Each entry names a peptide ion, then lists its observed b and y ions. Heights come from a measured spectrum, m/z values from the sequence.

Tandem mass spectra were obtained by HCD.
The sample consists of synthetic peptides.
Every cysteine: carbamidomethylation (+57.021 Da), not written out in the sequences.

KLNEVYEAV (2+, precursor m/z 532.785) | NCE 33
118.086 : 100 "y1"
189.123 : 76 "y2"
242.186 : 2 "b2"
318.166 : 3 "y3"
356.229 : 4 "b3"
481.229 : 3 "y4"
485.272 : 17 "b4"
584.340 : 78 "b5"
747.404 : 63 "b6"
876.446 : 87 "b7"
947.483 : 34 "b8"

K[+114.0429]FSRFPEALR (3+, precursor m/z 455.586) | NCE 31
175.119 : 7 "y1"
288.203 : 2 "y2"
293.171 : 7 "y5++"
317.177 : 2 "b4++"
359.240 : 12 "y3"
444.756 : 5 "y7++"
488.272 : 91 "y8++"
561.806 : 100 "y9++"
585.336 : 21 "y5"
633.347 : 1 "b4"
732.404 : 5 "y6"

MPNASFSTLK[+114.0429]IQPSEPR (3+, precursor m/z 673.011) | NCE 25
175.119 : 2 "y1"
229.101 : 3 "b2"
272.172 : 21 "y2"
293.153 : 6 "y5++"
343.143 : 3 "b3"
414.181 : 4 "b4"
488.246 : 4 "y4"
501.213 : 4 "b5"
534.793 : 7 "y8++"
585.299 : 100 "y5"
596.295 : 11 "b10++"
648.281 : 6 "b6"
652.837 : 6 "b11++"
685.375 : 3 "y11++"
713.358 : 41 "y6"
716.866 : 12 "b12++"
735.313 : 5 "b7"
758.910 : 2 "y12++"
802.426 : 4 "y13++"
826.442 : 34 "y7"
836.361 : 6 "b8"
837.944 : 3 "y14++"
873.430 : 4 "b15++"
943.492 : 17 "y16++"
949.445 : 13 "b9"
1068.580 : 6 "y8"
1191.583 : 7 "b10"
1304.667 : 3 "b11"

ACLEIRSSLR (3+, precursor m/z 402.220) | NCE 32
175.119 : 20 "y1"
232.075 : 11 "b2"
288.203 : 1 "y2"
309.688 : 4 "y5++"
366.230 : 56 "y6++"
375.235 : 2 "y3"
430.751 : 29 "y7++"
462.267 : 9 "y4"
487.293 : 100 "y8++"
567.308 : 50 "y9++"

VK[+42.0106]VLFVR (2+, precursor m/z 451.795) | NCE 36
175.119 : 26 "y1"
270.181 : 38 "b2"
274.187 : 6 "y2"
315.205 : 2 "b5++"
369.250 : 4 "b3"
421.256 : 15 "y3"
534.340 : 47 "y4"
633.408 : 100 "y5"
803.514 : 35 "y6"

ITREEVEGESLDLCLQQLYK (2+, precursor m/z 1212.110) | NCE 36
147.113 : 31 "y1"
215.139 : 4 "b2"
310.176 : 53 "y2"
371.240 : 9 "b3"
423.260 : 22 "y3"
500.283 : 7 "b4"
551.319 : 17 "y4"
565.770 : 11 "b10++"
629.325 : 30 "b5"
679.377 : 7 "y5"
679.825 : 28 "b12++"
728.394 : 22 "b6"
736.367 : 5 "b13++"
792.461 : 7 "y6"
816.383 : 6 "b14++"
857.436 : 43 "b7"
872.925 : 2 "b15++"
914.458 : 13 "b8"
952.492 : 8 "y7"
1043.500 : 41 "b9"
1065.576 : 6 "y8"
1130.532 : 21 "b10"
1243.616 : 16 "b11"
1358.643 : 100 "b12"
1471.728 : 27 "b13"
1631.758 : 15 "b14"
1744.842 : 9 "b15"
1872.901 : 7 "b16"

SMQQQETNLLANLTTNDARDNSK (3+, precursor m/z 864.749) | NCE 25
147.113 : 6 "y1"
219.080 : 14 "b2"
347.138 : 31 "b3"
475.197 : 17 "b4"
510.739 : 3 "y9++"
561.263 : 11 "y10++"
603.255 : 17 "b5"
617.805 : 3 "y11++"
674.826 : 9 "y12++"
690.353 : 17 "y6"
710.345 : 23 "y13++"
732.298 : 11 "b6"
766.887 : 23 "y14++"
823.429 : 9 "y15++"
880.450 : 31 "y16++"
930.974 : 69 "y17++"
995.495 : 94 "y18++"
1059.525 : 100 "y19++"
1121.518 : 9 "y10"
1123.554 : 91 "y20++"
1180.051 : 9 "b21++"
1187.583 : 37 "y21++"

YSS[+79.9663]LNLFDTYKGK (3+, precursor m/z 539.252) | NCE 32
147.113 : 13 "y1"
204.134 : 21 "y2"
298.674 : 7 "y5++"
332.229 : 21 "y3"
356.187 : 7 "y6++"
429.721 : 10 "y7++"
486.263 : 6 "y8++"
495.293 : 21 "y4"
543.285 : 10 "y9++"
596.340 : 40 "y5"
599.827 : 7 "y10++"
645.228 : 14 "b5"
711.367 : 100 "y6"
758.312 : 6 "b6"
858.436 : 69 "y7"
971.520 : 16 "y8"
1085.563 : 21 "y9"

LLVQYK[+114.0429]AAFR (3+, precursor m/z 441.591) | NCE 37
175.119 : 27 "y1"
227.175 : 31 "b2"
322.187 : 17 "y2"
326.244 : 3 "b3"
353.703 : 3 "y5++"
393.224 : 38 "y3"
435.235 : 4 "y6++"
454.302 : 1 "b4"
464.262 : 100 "y4"
617.366 : 1 "b5"
706.399 : 27 "y5"
869.463 : 54 "y6"
997.521 : 20 "y7"
1096.590 : 2 "y8"

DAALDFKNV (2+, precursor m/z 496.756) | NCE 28
118.086 : 7 "y1"
187.071 : 100 "b2"
232.129 : 6 "y2"
258.108 : 79 "b3"
360.224 : 17 "y3"
368.205 : 4 "y6++"
371.193 : 8 "b4"
403.724 : 2 "y7++"
507.293 : 28 "y4"
622.320 : 61 "y5"
633.288 : 3 "b6"
735.404 : 38 "y6"
761.383 : 3 "b7"
806.441 : 30 "y7"
875.426 : 9 "b8"

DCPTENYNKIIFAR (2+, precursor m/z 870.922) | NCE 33
175.119 : 31 "y1"
246.156 : 17 "y2"
276.065 : 42 "b2"
393.224 : 40 "y3"
474.165 : 7 "b4"
506.309 : 34 "y4"
569.822 : 8 "y9++"
619.393 : 32 "y5"
634.343 : 13 "y10++"
684.867 : 11 "y11++"
733.394 : 100 "y12++"
747.488 : 14 "y6"
813.409 : 20 "y13++"
861.531 : 37 "y7"
1024.594 : 31 "y8"
1138.637 : 53 "y9"
1267.679 : 35 "y10"
1368.727 : 21 "y11"
1465.780 : 62 "y12"